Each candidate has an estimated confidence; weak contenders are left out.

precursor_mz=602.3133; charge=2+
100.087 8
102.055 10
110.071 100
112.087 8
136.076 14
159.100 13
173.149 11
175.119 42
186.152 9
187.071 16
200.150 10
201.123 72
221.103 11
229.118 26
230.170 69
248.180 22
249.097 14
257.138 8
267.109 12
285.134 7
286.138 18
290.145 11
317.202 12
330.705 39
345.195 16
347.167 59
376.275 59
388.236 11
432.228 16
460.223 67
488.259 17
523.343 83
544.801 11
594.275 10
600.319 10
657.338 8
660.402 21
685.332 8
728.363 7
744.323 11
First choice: DLGEEHFK(tmt), 99%
Chemical formula: C51[13C]4H83N12[15N]O17
Explained intensity: 56%
Source protein: Albumin (ALB, P02769)
Position in protein: 37-44
Species: Bos taurus
Residues the ladder does not order: none
Peak labels:
100.087 8 ?
102.055 10 imm E
110.071 100 imm H
112.087 8 ?
136.076 14 ?
159.100 13 ?
173.149 11 ?
175.119 42 ?
186.152 9 ?
187.071 16 internal GE
200.150 10 ?
201.123 72 a2
221.103 11 ?
229.118 26 b2
230.170 69 whole tag
248.180 22 ?
249.097 14 internal EH-H2O
257.138 8 internal HF-CO
267.109 12 internal EH
285.134 7 internal HF
286.138 18 b3
290.145 11 ?
317.202 12 ?
330.705 39 ?
345.195 16 ?
347.167 59 ?
376.275 59 y1
388.236 11 ?
432.228 16 ?
460.223 67 ?
488.259 17 y6(2+)
523.343 83 y2
544.801 11 y7(2+)
594.275 10 ?
600.319 10 ?
657.338 8 ?
660.402 21 y3
685.332 8 ?
728.363 7 ?
744.323 11 ?

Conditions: The biological source of the sample is Bos taurus. Experimental condition: strain: Holstein; material: blood plasma. Proteolytic enzyme: trypsin. Spectrometer: Q Exactive Plus.